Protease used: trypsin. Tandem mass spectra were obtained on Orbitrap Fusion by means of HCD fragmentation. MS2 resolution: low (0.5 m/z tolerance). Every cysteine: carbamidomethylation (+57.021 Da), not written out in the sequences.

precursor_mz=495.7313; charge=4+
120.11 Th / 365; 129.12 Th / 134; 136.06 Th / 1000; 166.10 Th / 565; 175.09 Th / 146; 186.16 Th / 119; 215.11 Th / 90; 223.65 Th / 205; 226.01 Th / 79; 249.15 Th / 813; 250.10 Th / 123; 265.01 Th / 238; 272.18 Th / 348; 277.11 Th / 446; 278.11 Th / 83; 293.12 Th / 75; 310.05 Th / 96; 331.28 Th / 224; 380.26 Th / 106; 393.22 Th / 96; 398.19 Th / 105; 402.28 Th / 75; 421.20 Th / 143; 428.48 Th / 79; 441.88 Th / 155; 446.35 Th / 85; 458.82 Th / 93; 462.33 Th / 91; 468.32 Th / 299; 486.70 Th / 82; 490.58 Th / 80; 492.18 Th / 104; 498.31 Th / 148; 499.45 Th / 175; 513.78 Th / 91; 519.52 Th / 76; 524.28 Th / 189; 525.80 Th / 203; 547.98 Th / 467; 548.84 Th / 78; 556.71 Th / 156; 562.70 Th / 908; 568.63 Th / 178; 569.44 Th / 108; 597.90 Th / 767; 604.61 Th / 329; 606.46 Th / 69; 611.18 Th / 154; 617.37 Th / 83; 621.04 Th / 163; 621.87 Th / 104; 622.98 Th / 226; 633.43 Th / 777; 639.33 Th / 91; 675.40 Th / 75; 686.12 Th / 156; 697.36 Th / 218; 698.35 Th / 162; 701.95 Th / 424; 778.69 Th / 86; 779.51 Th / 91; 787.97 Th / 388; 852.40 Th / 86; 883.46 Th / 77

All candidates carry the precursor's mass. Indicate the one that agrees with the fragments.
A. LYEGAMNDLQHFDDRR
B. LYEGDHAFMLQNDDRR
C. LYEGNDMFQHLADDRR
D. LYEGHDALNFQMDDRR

Which one? B, LYEGDHAFMLQNDDRR.

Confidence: confident
Explained peaks: y_1 = 175.09, y_2 = 331.28, y_2++ = 166.10, y_3 = 446.35, y_5 = 675.40, y_6++ = 402.28, y_8++ = 524.28, y_9++ = 597.90, y_10++ = 633.43, y_11++ = 701.95, y_13++ = 787.97, y_13+++ = 525.80, y_14++ = 852.40, b_2 = 277.11, b_6-H2O = 697.36, a_2 = 249.15, F immonium = 120.11, Y immonium = 136.06